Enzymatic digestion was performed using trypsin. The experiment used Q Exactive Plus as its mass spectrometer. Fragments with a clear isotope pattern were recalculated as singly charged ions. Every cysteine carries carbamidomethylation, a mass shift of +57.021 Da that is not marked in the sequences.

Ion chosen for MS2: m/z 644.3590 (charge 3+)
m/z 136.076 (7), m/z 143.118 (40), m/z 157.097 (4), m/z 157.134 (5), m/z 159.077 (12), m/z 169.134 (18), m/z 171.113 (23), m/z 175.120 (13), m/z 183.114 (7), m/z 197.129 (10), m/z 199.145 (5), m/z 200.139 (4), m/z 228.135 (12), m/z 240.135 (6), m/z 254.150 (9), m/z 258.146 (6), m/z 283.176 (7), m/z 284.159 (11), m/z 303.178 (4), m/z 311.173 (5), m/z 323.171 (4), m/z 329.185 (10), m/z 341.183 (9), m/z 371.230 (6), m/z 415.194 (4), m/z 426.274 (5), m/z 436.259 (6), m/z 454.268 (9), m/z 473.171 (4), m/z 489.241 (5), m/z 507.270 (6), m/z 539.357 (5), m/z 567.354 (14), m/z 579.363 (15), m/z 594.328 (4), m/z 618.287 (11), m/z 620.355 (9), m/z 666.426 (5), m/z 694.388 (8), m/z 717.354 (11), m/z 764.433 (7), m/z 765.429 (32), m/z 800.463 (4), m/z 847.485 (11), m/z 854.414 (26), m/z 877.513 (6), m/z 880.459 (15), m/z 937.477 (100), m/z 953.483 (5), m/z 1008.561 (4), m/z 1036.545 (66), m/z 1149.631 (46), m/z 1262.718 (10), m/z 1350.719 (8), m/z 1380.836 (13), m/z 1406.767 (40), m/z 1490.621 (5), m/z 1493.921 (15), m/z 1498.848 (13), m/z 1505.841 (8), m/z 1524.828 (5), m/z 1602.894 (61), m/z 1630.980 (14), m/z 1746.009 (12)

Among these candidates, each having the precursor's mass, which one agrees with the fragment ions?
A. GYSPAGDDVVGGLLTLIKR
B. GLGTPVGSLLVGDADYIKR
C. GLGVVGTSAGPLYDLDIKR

B, i.e. GLGTPVGSLLVGDADYIKR. Matched fragment ions of the b and y series: 1 for A, 15 for B and 5 for C.

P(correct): 99%
Peaks accounted for:
- 175.120: y1
- 579.363: y4
- 694.388: y5
- 765.429: y6
- 880.459: y7
- 937.477: y8
- 1036.545: y9
- 1149.631: y10
- 1262.718: y11
- 1406.767: y13
- 1505.841: y14
- 1602.894: y15
- 171.113: b2
- 228.135: b3
- 329.185: b4
- 311.173: b4-H2O
- 764.433: b9-H2O
- 877.513: b10-H2O
- 143.118: a2
- 200.139: a3
- 157.097: int(VG)
- 159.077: int(GT)
- 169.134: int(PV-CO)
- 197.129: int(PV)
- 240.135: int(GSL-H2O)
- 254.150: int(PVG)
- 258.146: int(GSL)
- 341.183: int(PVGS)
- 371.230: int(GSLL)
- 454.268: int(PVGSL)
- 567.354: int(PVGSLL)
- 136.076: immonium Y